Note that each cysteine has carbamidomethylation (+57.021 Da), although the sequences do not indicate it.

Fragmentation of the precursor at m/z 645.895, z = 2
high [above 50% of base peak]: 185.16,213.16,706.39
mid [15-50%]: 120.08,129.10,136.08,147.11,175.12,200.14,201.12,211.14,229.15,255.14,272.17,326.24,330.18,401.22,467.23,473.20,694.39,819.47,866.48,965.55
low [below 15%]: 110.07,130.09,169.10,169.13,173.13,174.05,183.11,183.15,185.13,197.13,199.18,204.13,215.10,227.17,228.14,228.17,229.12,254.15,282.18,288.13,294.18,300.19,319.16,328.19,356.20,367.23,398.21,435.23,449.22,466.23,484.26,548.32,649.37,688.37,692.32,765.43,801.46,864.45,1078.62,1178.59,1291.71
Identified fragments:
  147.11 y1
  294.18 y2
  484.26 y3
  694.39 y5
  765.43 y6
  866.48 y7
  965.55 y8
  1078.62 y9
  213.16 b2
  326.24 b3
  129.10 y1-H2O
  130.09 y1-NH3
  467.23 y3-NH3
  185.16 a2
  282.18 int APL
  401.22 int PLW(kyn)
  120.08 Imm-F
Best hit: VLIVTAPLW(kyn)FK
Est. probability: 90%
PTMs: oxidation to kynurenine on W9
Stretches of unproven order: V1-L2, P7-L8

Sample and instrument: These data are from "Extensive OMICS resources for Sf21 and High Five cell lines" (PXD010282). Species listed for the study: Spodoptera frugiperda and Trichoplusia ni. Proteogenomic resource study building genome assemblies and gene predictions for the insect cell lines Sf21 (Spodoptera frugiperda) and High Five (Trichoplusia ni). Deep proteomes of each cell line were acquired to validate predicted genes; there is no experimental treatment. Sample details: strain: Sf21; material: cells; extract: tryptic peptides, high pH reversed-phase prefractionated; method: MaxQuant Andromeda peak list, HCD FTMS. Protease for the digest: trypsin. Where isotope peaks gave a fragment's charge, it was converted to its singly charged m/z.